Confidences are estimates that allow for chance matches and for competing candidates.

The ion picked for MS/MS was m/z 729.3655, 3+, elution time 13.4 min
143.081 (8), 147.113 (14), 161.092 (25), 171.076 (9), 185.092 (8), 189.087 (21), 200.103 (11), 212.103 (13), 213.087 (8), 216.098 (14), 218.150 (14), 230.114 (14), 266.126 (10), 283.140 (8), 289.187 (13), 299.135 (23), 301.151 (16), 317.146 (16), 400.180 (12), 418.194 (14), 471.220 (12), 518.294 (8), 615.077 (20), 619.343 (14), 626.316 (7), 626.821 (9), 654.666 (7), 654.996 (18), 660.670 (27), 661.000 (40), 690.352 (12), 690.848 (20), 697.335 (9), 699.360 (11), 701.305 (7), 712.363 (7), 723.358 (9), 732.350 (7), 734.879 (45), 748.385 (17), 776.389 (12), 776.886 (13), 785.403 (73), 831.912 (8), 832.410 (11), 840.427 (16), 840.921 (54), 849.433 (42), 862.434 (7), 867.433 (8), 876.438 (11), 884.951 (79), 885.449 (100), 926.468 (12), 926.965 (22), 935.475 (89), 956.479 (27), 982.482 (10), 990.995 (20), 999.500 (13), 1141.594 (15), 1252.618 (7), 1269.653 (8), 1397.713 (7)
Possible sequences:
1. TSQTAQTAQQK[Carbamidomethyl]AHETTQAAK (90%)
PTMs: carbamidomethylation on K11; Precursor error: +1.1 ppm; Backbone bonds with an ion: 17 of 19
Peak annotations: y1 147.113 | y2 218.150 | y3 289.187 | y5 518.294 | y6 619.343 | y7 748.385 | y8 885.449 | y9 956.479 | y10 1141.594 | y11 1269.653 | y12 1397.713 | y12(2+) 699.360 | y13(2+) 734.879 | y14(2+) 785.403 | y15(2+) 849.433 | y16(2+) 884.951 | y17(2+) 935.475 | y18(2+) 999.500 | b2 189.087 | b3 317.146 | b4 418.194 | y8-H2O 867.433 | y11-NH3 1252.618 | y11-NH3(2+) 626.821 | y12-H2O(2+) 690.352 | y12-NH3(2+) 690.848 | y14-NH3(2+) 776.886 | y15-H2O(2+) 840.427 | y15-NH3(2+) 840.921 | y16-NH3(2+) 876.438 | y17-H2O(2+) 926.468 | y17-NH3(2+) 926.965 | y18-NH3(2+) 990.995 | b2-H2O 171.076 | b3-H2O 299.135 | b4-H2O 400.180 | b5-H2O 471.220 | b7-NH3 701.305 | a2 161.092 | p-H2O(3+) 723.358 | int(AA) 143.081 | int(AQ) 200.103 | int(QT-H2O) 212.103 | int(SQ) 216.098 | int(QT) 230.114 | int(QTA-H2O) 283.140 | int(QTA) 301.151

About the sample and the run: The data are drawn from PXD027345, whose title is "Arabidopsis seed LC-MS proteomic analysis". The sample was sourced from Arabidopsis thaliana. The sample: strain: Columbia-0; material: germinating seeds; genotype: wild type; extract: total protein, chloroform/methanol precipitation, tryptic digest. Cleaved with trypsin. The spectra come from Q Exactive HF, and fragmentation was by HCD.